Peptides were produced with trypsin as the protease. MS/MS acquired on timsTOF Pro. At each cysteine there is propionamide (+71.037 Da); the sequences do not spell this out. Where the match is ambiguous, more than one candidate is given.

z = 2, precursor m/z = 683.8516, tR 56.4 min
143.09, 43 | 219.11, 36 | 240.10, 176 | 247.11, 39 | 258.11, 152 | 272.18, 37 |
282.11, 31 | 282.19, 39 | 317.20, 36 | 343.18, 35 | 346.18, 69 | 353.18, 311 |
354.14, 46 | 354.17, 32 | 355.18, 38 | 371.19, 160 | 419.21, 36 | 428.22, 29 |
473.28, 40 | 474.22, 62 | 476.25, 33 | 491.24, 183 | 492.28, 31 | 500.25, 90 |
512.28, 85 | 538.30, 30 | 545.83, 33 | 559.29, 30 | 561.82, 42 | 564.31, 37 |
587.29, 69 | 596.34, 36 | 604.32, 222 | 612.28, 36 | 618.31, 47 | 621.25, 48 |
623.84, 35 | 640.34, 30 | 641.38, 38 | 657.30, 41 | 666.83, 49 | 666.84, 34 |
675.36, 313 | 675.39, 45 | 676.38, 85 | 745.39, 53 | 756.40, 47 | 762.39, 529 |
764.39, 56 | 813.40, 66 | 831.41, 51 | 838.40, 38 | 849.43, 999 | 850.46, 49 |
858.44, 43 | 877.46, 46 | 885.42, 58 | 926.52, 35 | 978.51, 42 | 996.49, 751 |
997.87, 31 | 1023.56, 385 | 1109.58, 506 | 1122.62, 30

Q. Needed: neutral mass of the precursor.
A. (m/z − 1.00728) × 2 = 1365.689 Da.

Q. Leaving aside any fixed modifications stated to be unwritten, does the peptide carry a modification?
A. No.

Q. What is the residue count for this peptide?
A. A total of 12 residues.

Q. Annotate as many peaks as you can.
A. 491.24: y4; 604.32: y5 +L; 675.36: y6 +A; 762.39: y7 +S; 849.43: y8 +S; 996.49: y9 +F; 1109.58: y10 +L; 258.11: b2 +EQ; 371.19: b3 +L; 474.22: y4-NH3; 831.41: y8-H2O; 240.10: b2-H2O; 353.18: b3-H2O; 500.25: b4-H2O; 587.29: b5-H2O; 858.44: b8-H2O

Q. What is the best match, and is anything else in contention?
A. EQLFSSALCAAR
ID confidence: 99%

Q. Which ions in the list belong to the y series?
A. y4, y5, y6, y7, y8, y9 and y10.

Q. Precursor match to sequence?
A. The theoretical value, m/z 683.8428, yields a relative error of +12.8 ppm.

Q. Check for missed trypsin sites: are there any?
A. Missed sites: 0.

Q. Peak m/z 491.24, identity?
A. Peak at m/z 491.24, assigned y4: the last 4 residues (CAAR), charge 1+.